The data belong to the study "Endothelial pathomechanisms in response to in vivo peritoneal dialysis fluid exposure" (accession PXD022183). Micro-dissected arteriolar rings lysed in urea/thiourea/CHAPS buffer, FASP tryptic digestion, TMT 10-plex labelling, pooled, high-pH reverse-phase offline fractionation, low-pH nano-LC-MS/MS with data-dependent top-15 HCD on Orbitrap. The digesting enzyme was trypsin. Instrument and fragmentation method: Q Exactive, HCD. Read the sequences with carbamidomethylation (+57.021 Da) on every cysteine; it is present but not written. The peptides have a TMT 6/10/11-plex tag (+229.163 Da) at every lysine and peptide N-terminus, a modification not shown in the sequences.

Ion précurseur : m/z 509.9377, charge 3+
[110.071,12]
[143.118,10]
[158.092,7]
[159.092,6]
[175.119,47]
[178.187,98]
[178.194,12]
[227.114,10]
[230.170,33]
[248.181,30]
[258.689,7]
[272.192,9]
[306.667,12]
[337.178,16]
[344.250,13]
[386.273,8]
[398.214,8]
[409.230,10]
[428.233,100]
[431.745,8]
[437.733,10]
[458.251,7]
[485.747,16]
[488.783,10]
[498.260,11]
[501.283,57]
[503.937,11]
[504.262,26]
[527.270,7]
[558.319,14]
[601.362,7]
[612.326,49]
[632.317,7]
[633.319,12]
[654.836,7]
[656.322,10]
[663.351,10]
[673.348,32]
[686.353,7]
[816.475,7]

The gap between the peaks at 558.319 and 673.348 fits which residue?
Gap of 115.029 observed, consistent with residue mass 115.027 for aspartate (D).

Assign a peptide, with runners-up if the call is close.
RGDDSRPGPWR (0.99)

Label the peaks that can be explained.
158.092: y1-NH3; 159.092: W immonium; 175.119: y1; 230.170: intact tag; 306.667: y5²⁺; 337.178: b4²⁺; 386.273: b1; 398.214: internal SRPG; 428.233: y7²⁺; 458.251: y3; 485.747: y8²⁺; 498.260: b7-H2O²⁺; 503.937: prec-H2O³⁺; 504.262: prec-NH3³⁺; 527.270: b8-NH3²⁺; 558.319: b3; 612.326: y5; 656.322: b4-NH3; 673.348: b4

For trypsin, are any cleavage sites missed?
Missed cleavages: 1; C-terminal to R1.

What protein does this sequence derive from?
Eukaryotic translation initiation factor 3 subunit A (EIF3A, Q14152), residues 1160 to 1170.